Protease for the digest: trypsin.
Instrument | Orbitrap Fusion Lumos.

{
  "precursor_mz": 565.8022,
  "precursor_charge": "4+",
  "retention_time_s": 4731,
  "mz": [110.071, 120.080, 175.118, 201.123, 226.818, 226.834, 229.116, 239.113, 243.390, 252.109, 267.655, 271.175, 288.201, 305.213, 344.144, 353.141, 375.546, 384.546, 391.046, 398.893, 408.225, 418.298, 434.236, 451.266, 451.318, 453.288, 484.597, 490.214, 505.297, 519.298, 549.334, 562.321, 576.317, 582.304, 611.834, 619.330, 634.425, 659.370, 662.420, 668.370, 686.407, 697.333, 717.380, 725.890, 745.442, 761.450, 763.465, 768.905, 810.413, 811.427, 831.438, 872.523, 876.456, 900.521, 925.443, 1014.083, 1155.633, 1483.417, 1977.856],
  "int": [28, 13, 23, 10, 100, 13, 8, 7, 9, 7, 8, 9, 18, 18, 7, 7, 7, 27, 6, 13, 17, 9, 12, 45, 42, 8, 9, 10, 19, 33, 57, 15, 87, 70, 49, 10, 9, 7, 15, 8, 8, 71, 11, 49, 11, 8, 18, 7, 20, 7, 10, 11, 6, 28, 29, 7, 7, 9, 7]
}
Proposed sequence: (tmtpro)-PFITHHNALDLDMYLR (99%)
Elemental formula: C97[13C]7H159N25[15N]2O27S
Theoretical neutral mass: 2259.1795 Da
Precursor mass error: +0.1 ppm
Explained intensity: 70%
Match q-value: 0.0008
Residues whose order the peaks leave open: P1-F2
Identified fragments: H immonium 110.071, F immonium 120.080, y1+ 175.118, internal-LD-CO 201.123, internal-LD 229.116, internal-TH 239.113, internal-HN 252.109, y2-NH3+ 271.175, y2+ 288.201, tag ion 305.213, internal-DLD 344.144, b7+++ 384.546, b8+++ 408.225, y3-NH3+ 434.236, y3+ 451.266, internal-THHN 490.214, b6++ 519.298, b2+ 549.334, b7++ 576.317, y4+ 582.304, b8++ 611.834, a3+ 634.425, b9-H2O++ 659.370, b3+ 662.420, b9++ 668.370, y5+ 697.333, b10-NH3++ 717.380, b10++ 725.890, b4+ 763.465, y6+ 810.413, b12-NH3++ 831.438, a5+ 872.523, b5+ 900.521, y7+ 925.443